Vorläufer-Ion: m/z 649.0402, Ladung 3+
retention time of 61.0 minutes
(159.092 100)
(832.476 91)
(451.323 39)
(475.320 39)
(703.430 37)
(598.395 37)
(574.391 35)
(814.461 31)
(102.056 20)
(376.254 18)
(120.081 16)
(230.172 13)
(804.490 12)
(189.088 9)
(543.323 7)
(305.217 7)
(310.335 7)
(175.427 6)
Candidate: (tmtpro)-AVVEEWLSEFK(tmtpro)
Conf.: 99%
Precursor mass error: +6.9 ppm
Intensity explained: 90%
Bonds covered: 8 of 10
Protein: Hyccin 2 (Hycc2, Q8C729)
Protein positions: 7-17
Precursor neutral mass: 1944.099 Da
Order not fixed by the main ion series: W6-L7, S8-E9
Annotated peaks: immonium E at 102.06, immonium F at 120.08, immonium W at 159.09, intact tag at 305.22, b1 at 376.25, y1 at 451.32, b2 at 475.32, b3 at 574.39, y2 at 598.40, b4 at 703.43, y4 at 814.46, b5 at 832.48

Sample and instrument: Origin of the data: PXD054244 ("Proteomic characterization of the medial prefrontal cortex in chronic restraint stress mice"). Origin (species): Mus musculus. The sample: material: medial prefrontal cortex. Proteolytic enzyme: trypsin. Acquired on Orbitrap Fusion Lumos.